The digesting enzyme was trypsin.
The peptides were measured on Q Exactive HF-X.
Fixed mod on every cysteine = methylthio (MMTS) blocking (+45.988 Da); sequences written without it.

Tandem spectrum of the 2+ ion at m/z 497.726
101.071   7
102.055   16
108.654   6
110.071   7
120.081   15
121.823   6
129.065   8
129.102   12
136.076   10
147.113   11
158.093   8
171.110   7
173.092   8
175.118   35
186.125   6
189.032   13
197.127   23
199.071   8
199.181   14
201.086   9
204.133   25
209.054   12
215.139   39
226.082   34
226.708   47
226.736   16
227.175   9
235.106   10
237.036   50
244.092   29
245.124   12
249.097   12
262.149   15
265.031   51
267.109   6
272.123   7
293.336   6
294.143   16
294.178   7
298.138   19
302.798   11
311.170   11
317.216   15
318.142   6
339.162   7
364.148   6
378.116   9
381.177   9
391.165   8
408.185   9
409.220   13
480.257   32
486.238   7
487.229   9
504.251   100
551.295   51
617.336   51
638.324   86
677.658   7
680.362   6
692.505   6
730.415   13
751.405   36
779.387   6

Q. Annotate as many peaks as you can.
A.
- y1, 175.118
- y5, 504.251
- y6, 617.336
- y7, 730.415
- b2, 265.031
- b3, 378.116
- y1-NH3, 158.093
- y5-H2O, 486.238
- y5-NH3, 487.229
- a2, 237.036
- imm Q, 101.071

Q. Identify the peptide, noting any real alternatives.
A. DCLIGSGQR (95%)

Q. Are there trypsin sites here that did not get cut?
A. It has none.

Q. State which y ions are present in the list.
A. y1, y5, y6 and y7.